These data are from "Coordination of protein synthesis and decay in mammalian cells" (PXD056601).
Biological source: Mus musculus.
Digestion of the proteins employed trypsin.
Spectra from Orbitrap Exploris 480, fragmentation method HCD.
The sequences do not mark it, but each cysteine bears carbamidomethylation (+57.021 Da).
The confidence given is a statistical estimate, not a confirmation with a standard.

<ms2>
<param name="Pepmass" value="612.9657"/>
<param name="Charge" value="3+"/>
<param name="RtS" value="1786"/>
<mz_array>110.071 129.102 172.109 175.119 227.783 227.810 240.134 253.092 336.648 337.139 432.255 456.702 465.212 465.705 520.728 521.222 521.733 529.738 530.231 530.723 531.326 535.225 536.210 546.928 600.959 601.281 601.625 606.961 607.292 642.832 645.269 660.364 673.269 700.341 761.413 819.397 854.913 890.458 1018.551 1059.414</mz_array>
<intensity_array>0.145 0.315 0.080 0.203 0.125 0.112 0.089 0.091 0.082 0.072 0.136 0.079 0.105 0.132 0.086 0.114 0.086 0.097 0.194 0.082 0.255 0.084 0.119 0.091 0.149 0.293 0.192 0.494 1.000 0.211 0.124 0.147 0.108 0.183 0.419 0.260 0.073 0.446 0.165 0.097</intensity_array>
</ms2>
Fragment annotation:
175.119,y1
432.255,y3
531.326,y4
660.364,y5
761.413,y6
890.458,y7
1018.551,y8
642.832,y10^2
700.341,y11^2
819.397,y13^2
854.913,y14^2
535.225,b5-H2O
536.210,b5-NH3
673.269,b6-NH3
336.648,b6-H2O^2
337.139,b6-NH3^2
465.212,b8-H2O^2
465.705,b8-NH3^2
529.738,b9-H2O^2
530.231,b9-NH3^2
645.269,b11-NH3^2
172.109,a2
606.961,prec-H2O^3
607.292,prec-NH3^3
253.092,internal HD
110.071,immonium H
Peptide call: QATHDHEKETEVKER, 99%
Modifications: none | Precursor error: -0.5 ppm | Cleavages seen: 11 of 14 | Protein: High mobility group protein 20A (Hmg20a, Q9DC33) | Neutral mass: 1835.875 Da